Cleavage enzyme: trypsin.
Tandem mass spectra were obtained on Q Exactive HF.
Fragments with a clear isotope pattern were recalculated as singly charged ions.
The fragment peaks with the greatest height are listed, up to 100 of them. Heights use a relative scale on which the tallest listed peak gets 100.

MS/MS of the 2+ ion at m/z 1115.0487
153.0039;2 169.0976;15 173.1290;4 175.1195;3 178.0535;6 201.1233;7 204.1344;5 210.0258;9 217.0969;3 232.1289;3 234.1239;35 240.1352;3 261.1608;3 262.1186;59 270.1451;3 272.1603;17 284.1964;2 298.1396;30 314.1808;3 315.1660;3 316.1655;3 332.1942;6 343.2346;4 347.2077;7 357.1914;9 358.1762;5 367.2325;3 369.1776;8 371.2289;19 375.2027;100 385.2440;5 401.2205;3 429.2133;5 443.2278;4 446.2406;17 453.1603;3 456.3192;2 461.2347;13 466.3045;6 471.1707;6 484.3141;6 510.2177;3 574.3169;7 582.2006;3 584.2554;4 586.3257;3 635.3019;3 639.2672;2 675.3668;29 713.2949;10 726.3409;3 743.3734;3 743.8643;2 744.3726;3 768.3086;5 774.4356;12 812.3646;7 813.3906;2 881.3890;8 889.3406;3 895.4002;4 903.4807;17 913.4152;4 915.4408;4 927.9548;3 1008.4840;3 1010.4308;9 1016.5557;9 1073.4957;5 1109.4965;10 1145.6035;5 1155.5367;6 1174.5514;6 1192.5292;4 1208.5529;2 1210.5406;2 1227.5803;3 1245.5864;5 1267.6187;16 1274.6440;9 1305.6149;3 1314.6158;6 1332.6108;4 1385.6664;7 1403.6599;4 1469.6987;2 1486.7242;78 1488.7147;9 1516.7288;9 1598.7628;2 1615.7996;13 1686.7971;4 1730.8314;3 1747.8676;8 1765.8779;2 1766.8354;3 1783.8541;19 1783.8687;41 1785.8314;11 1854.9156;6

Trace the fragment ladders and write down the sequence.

Neutral precursor mass: 2228.083 Da, from m/z 1115.0487 at charge 2+.

y-ion series, C-terminus onward, starting at 19.018 (water plus a proton):
y2 204.1344: +185.1166 = a gap that could be G + K
y3 332.1942: +128.0598 = Q
y4 461.2347: +129.0405 = E
y5 574.3169: +113.0822 = L/I
y6 675.3668: +101.0499 = T
y7 774.4356: +99.0688 = V
y8 903.4807: +129.0451 = E
y9 1016.5557: +113.0750 = L/I
y10 1145.6035: +129.0478 = E
y11 1274.6440: +129.0405 = E
y13 1486.7242: +212.0802 = a gap that could be D + P
y15 1686.7971: +200.0729 = a gap that could be A + E
y16 1783.8541: +97.0570 = P
MH+ - last y ion: 445.24 = a gap, left open

b ions in order from the N-terminus, measured from a proton (1.007):
b2 262.1186: +261.1113 = a gap that could be F + N
b3 375.2027: +113.0841 = L/I
b4 446.2406: +71.0379 = A
b 743.3734: +297.1328 = a gap, left open

Putting the steps together: [261.1113]LAP[200.0729][212.0802]EELEVTLEQ[185.1166]. This is not a full sequence. Leu and Ile weigh the same, so both are written L.

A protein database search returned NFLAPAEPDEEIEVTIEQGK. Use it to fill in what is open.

261.1113: NF, 261.111 by calculation
200.0729: AE, 200.080 by calculation
212.0802: PD, 212.080 by calculation
185.1166: GK, 185.116 by calculation
Peptide mass: 2228.085 Da (calculated).

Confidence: confident, 99%
Labelled peaks: y2 (204.1344) | y3 (332.1942) | y4 (461.2347) | y5 (574.3169) | y6 (675.3668) | y7 (774.4356) | y8 (903.4807) | y9 (1016.5557) | y10 (1145.6035) | y11 (1274.6440) | y13 (1486.7242) | y13^2 (743.8643) | y15 (1686.7971) | y16 (1783.8541) | y17 (1854.9156) | y17^2 (927.9548) | b2 (262.1186) | b3 (375.2027) | b4 (446.2406) | b7 (743.3734) | y3-H2O (314.1808) | y3-NH3 (315.1660) | y4-H2O (443.2278) | y13-NH3 (1469.6987) | y14-NH3 (1598.7628) | y16-NH3 (1766.8354) | b3-H2O (357.1914) | b3-NH3 (358.1762) | b4-NH3 (429.2133) | b7-NH3 (726.3409) | a2 (234.1239) | a3 (347.2077) | internal-AP (169.0976) | internal-VT-CO (173.1290) | internal-VT (201.1233) | internal-APA (240.1352) | internal-FL (261.1608) | internal-PAE (298.1396) | internal-APAE (369.1776) | internal-EPDE (471.1707) | internal-PAEPD (510.2177) | internal-PDEEI (584.2554) | internal-PDEEIE (713.2949) | y13^2 isotope (744.3726)